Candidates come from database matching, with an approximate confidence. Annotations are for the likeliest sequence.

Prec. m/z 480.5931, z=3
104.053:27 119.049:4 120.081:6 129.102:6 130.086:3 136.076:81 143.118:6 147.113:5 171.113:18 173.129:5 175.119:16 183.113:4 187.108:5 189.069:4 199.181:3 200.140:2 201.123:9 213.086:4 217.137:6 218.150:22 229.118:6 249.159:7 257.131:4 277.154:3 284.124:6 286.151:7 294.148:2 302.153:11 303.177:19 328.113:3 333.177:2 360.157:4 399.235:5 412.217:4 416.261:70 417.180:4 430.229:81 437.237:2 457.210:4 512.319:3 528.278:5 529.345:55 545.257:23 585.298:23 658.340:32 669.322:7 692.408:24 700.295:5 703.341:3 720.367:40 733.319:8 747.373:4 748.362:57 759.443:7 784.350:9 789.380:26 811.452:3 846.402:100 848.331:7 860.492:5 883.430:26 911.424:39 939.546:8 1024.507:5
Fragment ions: 175.119: y1; 303.177: y2; 416.261: y3; 529.345: y4; 692.408: y5; 399.235: b3; 528.278: b4; 585.298: b5; 748.362: b6; 911.424: b7; 1024.507: b8; 286.151: y2-NH3; 512.319: y4-NH3; 720.367: a6; 883.430: a7; 249.159: YI-CO internal; 277.154: YI internal; 136.076: imm. Y
Possible peptides:
1. LREEGYYILQR | 0.99
Elemental formula: C65H102N18O19
Explained intensity: 48%
Bond coverage: 8 of 10
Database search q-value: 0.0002
Protein match: A-type ATP synthase subunit A (atpA, A0A2K5ANP5)
Position in protein: 458-468
Species: Candidatus Nitrosocaldus
Neutral mass: 1438.757 Da

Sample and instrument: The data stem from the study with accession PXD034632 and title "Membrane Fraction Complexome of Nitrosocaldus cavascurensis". Source species: Candidatus Nitrosocaldus cavascurensis. Sample conditions: material: cell membrane fraction; medium: freshwater medium with 1 mM ammonium chloride and 1 mM pyruvate; setting: bioreactor batch culture at 68 °C, pH 7.0; extract: n-dodecyl-beta-D-maltoside solubilized membrane proteins, blue-native PAGE gel bands. Protein digestion was performed with trypsin. The instrument was Q Exactive HF. Multiply charged fragments may be listed at their singly charged m/z, since the data were charge-deconvoluted.